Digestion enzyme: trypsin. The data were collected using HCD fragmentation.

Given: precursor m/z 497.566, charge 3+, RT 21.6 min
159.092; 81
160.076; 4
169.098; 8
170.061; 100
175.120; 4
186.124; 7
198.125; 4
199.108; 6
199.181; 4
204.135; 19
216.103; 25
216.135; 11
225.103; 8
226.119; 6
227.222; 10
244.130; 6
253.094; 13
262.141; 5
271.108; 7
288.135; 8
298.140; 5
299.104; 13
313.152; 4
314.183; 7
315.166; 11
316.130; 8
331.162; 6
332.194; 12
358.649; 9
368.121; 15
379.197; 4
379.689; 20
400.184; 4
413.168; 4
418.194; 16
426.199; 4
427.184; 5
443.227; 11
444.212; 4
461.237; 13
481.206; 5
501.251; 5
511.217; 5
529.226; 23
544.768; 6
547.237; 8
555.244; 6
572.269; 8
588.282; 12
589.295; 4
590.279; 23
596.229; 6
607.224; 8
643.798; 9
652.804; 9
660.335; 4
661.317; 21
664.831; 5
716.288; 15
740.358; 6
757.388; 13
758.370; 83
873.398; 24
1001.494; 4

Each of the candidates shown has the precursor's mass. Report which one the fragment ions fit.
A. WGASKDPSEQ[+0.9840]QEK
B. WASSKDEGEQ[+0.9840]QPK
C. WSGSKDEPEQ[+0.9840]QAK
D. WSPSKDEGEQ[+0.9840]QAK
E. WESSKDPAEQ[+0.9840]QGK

It is E, WESSKDPAEQ[+0.9840]QGK. Number of matched b and y ions: 2 for A, 1 for B, 1 for C, 3 for D and 15 for E.

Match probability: 98%
Peak labels: 204.135 y(2), 332.194 y(3), 461.237 y(4), 590.279 y(5), 661.317 y(6), 331.162 y(6)++, 758.370 y(7), 379.689 y(7)++, 873.398 y(8), 1001.494 y(9), 501.251 y(9)++, 544.768 y(10)++, 588.282 y(11)++, 652.804 y(12)++, 316.130 b(2), 186.124 y(2)-H2O, 314.183 y(3)-H2O, 315.166 y(3)-NH3, 443.227 y(4)-H2O, 444.212 y(4)-NH3, 572.269 y(5)-H2O, 740.358 y(7)-H2O, 643.798 y(12)-H2O++, 716.288 b(6)-NH3, 358.649 b(6)-NH3++, 288.135 a(2), 169.098 int. PA, 198.125 int. SK-H2O, 216.135 int. SK, 244.130 int. KD, 298.140 int. PAE, 413.168 int. DPAE, 418.194 int. SSKD, 427.184 int. PAEQ[+0.9840], 555.244 int. PAEQ[+0.9840]Q, 159.092 W immonium